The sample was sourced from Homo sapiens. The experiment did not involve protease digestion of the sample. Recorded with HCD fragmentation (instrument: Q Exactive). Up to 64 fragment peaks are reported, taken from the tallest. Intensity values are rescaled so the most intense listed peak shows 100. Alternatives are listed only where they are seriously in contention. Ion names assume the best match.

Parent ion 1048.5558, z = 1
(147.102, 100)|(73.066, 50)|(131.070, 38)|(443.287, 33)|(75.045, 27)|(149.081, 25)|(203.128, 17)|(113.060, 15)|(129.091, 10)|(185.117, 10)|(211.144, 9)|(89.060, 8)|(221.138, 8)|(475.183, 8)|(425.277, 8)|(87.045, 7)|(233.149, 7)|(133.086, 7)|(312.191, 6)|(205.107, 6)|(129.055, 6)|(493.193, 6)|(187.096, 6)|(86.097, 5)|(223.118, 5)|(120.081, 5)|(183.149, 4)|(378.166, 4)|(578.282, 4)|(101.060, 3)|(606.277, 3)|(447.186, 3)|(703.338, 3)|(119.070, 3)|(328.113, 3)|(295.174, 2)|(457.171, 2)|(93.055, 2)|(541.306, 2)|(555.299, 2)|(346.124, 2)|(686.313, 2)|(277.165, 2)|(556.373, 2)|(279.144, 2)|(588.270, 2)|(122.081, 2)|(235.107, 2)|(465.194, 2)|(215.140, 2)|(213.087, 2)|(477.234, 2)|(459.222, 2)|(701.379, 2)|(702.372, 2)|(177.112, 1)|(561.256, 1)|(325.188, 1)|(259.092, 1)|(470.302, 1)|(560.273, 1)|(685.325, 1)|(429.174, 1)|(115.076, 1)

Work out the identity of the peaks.
86.097 is imm. L/I; 120.081 is imm. F; 215.140 is y2-H2O; 233.149 is y2; 259.092 is b2; 346.124 is b3; 425.277 is y4-H2O; 443.287 is y4; 465.194 is a4; 475.183 is b4-H2O; 493.193 is b4; 556.373 is y5; 578.282 is a5; 588.270 is b5-H2O; 606.277 is b5; 685.325 is b6-H2O

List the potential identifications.
EESFIPLTI
Reliability: 99%